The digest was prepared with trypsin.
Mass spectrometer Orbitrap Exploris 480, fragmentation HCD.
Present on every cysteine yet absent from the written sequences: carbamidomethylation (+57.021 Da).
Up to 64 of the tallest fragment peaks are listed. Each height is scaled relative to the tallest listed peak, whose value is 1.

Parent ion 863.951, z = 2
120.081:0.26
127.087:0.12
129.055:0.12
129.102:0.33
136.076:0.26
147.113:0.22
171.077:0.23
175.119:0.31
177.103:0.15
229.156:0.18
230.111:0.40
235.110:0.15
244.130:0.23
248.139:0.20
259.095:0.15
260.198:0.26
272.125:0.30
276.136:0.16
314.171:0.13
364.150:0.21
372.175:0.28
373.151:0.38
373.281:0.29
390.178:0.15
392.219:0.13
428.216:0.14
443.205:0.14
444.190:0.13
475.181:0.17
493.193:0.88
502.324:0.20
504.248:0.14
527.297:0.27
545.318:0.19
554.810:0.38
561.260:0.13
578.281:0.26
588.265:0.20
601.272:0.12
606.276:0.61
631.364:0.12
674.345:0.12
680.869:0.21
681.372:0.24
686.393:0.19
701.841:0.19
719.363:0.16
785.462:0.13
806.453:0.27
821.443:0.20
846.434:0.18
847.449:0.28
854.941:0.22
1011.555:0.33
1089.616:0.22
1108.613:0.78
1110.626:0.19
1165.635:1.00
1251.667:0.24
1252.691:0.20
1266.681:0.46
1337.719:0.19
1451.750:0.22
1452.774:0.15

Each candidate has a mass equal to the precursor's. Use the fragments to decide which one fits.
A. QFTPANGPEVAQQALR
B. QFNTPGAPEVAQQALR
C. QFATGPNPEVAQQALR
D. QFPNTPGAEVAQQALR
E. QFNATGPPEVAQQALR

Result: E, QFNATGPPEVAQQALR. A count of matched b and y ions gives 6 for A, 8 for B, 6 for C, 5 for D and 12 for E.

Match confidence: confident, 99%
Identified fragments:
- 1165.635: y11
- 1108.613: y10
- 1266.681: y12
- 230.111: ATG internal
- 373.151: b3-NH3
- 554.810: y10 2+
- 1011.555: y9
- 175.119: y1
- 120.081: imm F
- 854.941: precursor-H2O 2+
- 1451.750: y14
- 248.139: a2
- 1337.719: y13
- 686.393: y6
- 276.136: b2
- 390.178: b3
- 428.216: EVAQ internal
- 443.205: b4-H2O
- 444.190: b4-NH3
- 785.462: y7
- 601.272: b6-H2O